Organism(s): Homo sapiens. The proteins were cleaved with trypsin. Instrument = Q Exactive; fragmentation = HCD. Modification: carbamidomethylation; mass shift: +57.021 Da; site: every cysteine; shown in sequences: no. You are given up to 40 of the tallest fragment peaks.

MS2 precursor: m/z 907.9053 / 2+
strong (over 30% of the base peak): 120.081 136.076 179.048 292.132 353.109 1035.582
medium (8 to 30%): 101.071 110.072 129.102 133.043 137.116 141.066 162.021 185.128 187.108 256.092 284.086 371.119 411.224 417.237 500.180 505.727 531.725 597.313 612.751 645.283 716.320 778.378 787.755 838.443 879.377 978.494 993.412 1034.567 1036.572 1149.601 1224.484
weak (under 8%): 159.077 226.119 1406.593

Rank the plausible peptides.
LYHCAAYNCAISVIC
Probability: 99%

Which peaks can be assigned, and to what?
179.048 y1; 292.132 y2; 645.283 b5; 716.320 b6; 879.377 b7; 993.412 b8; 1224.484 b10; 612.751 b10++; 1406.593 b12-H2O; 110.072 imm H; 133.043 imm C(cam); 136.076 imm Y

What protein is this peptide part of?
DNA-dependent protein kinase catalytic subunit (PRKDC, P78527), residues 1939 to 1953.

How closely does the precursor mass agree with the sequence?
Expected m/z 907.9048; deviation +0.6 ppm.